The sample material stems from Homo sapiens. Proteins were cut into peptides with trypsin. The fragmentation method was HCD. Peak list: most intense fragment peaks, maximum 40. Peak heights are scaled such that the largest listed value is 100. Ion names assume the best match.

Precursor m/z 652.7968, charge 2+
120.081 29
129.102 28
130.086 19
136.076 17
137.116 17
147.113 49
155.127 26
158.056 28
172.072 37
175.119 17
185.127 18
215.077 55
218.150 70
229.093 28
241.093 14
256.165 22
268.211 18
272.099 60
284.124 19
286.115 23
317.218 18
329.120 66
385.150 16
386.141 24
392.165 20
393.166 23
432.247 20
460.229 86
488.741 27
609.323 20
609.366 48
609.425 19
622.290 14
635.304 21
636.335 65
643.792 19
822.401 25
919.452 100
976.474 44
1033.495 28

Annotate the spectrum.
{"y9": 919.452, "y9++": 460.229, "y2": 218.150, "b5": 329.120, "y6": 636.335, "b4": 272.099, "b3": 215.077, "y1": 147.113, "y10": 976.474, "int(GGG)": 172.072, "F immonium": 120.081, "y1-H2O": 129.102, "y11": 1033.495, "b2": 158.056, "int(GGGG)": 229.093, "y10++": 488.741, "y8": 822.401, "b6": 386.141, "y4": 432.247, "precursor-H2O++": 643.792, "y1-NH3": 130.086, "int(PGE)": 284.124, "y3": 317.218}

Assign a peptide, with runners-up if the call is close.
[Carbamyl]-GGGGGGPGEGFDVAK
Match probability: 0.99

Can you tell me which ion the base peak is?
m/z 919.452 corresponds to y9, i.e. the last 9 residues (PGEGFDVAK), charge 1+.

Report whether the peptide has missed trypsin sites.
None.

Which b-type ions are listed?
b2, b3, b4, b5 and b6.